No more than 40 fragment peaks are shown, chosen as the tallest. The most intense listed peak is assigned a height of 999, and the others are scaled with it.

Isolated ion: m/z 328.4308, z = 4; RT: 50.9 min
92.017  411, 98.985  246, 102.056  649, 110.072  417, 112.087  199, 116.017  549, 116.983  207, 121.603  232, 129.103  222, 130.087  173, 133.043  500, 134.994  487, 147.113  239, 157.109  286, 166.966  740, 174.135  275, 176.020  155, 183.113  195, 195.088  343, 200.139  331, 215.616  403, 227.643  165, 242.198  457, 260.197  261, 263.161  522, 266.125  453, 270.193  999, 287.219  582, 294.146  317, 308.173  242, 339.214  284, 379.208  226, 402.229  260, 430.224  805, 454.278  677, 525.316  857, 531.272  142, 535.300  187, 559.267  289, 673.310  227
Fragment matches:
m/z 102.056: imm(E)
m/z 110.072: imm(H)
m/z 112.087: imm(R-NH3)
m/z 129.103: y1-H2O
m/z 130.087: y1-NH3
m/z 133.043: imm(C(cam))
m/z 147.113: y1
m/z 195.088: int(GH)
m/z 215.616: b3^2
m/z 227.643: y4^2
m/z 242.198: a2
m/z 260.197: y2
m/z 263.161: y5^2
m/z 266.125: int(AGH)
m/z 270.193: b2
m/z 308.173: int(GHL)
m/z 379.208: int(IAGH)
m/z 402.229: a3
m/z 430.224: b3
m/z 454.278: y4
m/z 525.316: y5
m/z 531.272: a4
m/z 559.267: b4
m/z 673.310: b5
Candidate peptides: {"RLC(+57.02)ENIAGHLK": 0.99}
Elemental formula: C55H95N19O16S; Precursor error: +1.2 ppm; Bond coverage: 8 of 10; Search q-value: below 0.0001; Order taken from the database: R1-L2, G8-H9

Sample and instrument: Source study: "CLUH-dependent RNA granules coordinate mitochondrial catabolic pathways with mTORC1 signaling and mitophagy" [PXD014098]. Species of origin: Mus musculus. Sample details: material: primary hepatocytes; genotype: liver-specific Cluh knockout. Proteins were digested with trypsin. Mass spectrometer: Q Exactive. Fragmentation method: HCD.